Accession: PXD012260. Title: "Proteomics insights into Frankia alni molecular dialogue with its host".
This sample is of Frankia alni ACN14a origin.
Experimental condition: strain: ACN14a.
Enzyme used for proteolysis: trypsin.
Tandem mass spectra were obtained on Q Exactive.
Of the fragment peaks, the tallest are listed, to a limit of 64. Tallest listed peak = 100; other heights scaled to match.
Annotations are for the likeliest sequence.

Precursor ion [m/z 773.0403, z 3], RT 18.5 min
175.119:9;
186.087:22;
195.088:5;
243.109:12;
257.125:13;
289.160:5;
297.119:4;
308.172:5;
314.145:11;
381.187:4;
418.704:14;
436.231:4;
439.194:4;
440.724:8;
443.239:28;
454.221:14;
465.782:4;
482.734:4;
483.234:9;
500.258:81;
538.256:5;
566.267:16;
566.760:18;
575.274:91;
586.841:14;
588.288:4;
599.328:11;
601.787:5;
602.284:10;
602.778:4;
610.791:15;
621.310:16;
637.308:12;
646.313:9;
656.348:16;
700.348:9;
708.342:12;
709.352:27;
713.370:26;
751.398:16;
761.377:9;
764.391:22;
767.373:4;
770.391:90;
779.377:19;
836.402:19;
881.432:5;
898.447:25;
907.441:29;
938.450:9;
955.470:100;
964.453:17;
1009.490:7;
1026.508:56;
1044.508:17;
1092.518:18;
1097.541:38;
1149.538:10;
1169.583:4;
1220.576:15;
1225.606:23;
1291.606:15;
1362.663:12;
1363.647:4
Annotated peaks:
y12: 955.47
b14^2: 575.27
y10: 770.39
y6: 500.26
y13: 1026.51
y14: 1097.54
b11: 907.44
y5: 443.24
y9: 713.37
y11: 898.45
y16: 1225.61
internal-GQ: 186.09
b10: 836.40
b9: 779.38
b14-NH3^2: 566.76
b13: 1092.52
b12: 964.45
y8: 656.35
b7: 621.31
b14-H2O^2: 566.27
b15: 1220.58
b16: 1291.61
b15^2: 610.79
b10^2: 418.70
b11^2: 454.22
internal-AGQ: 257.13
internal-GQG: 243.11
b8: 708.34
b17: 1362.66
b16-H2O^2: 637.31
internal-GAGQ: 314.15
y7: 599.33
b15-NH3^2: 602.28
b14: 1149.54
b9-H2O: 761.38
y1: 175.12
b16^2: 646.31
y6-NH3: 483.23
y12-NH3: 938.45
y13-NH3: 1009.49
b3: 308.17
b15-H2O^2: 601.79
b2: 195.09
y3: 289.16
parent-NH3^3: 767.37
b9-H2O^2: 381.19
b5: 436.23
b12^2: 482.73
Top candidate: HGLGAGQSAGAGQGAAAGQGGGVGPGGGR [99%]
Elemental formula: C92H149N37O34
Theoretical neutral mass: 2316.1068 Da
Precursor mass error: -3.3 ppm
Protein: DNA-directed DNA polymerase (FRAAL0612, Q0RT17)
Protein positions: 536-564
Order not fixed by the main ion series: H1-G2, G4-A5, G6-Q7, P25-G26